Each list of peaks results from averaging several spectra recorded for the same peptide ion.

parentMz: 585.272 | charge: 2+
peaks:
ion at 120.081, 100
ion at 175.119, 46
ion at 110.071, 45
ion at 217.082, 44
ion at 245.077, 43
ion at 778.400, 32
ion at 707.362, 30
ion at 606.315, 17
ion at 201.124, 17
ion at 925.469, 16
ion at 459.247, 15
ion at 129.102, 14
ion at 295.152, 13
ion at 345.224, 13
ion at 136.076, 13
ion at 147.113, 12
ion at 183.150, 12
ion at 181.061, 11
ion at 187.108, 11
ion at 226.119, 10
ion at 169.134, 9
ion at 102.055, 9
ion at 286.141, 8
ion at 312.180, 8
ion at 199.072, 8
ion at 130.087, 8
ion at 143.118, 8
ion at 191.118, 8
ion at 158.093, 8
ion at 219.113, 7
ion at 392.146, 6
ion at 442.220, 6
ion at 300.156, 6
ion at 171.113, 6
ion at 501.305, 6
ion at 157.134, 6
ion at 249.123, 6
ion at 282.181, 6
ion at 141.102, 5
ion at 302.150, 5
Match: DEFATFFHR
Confidence in the match: 0.99
Other candidates: -
PTMs: none; Calculated mass: 1168.5302 Da; Intensity explained: 70%; Backbone bonds with an ion: 7 of 8; Protein: Phosphoribosylformylglycinamidine synthase (purL, P15254); Residues: 1118-1126; Taxon: Escherichia coli; Order not fixed by the main ion series: D1-E2
Assignments: imm. F at 120.08, y1 at 175.12, imm. H at 110.07, a2 at 217.08, b2 at 245.08, y6 at 778.40, y5 at 707.36, y4 at 606.32, y7 at 925.47, y3 at 459.25, y2-NH3 at 295.15, imm. E at 102.06, y2 at 312.18, int. FA-CO at 191.12, y1-NH3 at 158.09, int. FA at 219.11, b3 at 392.15, y3-NH3 at 442.22, int. TF at 249.12

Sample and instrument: Sampled organism(s): Escherichia coli. Spectra were acquired by HCD fragmentation.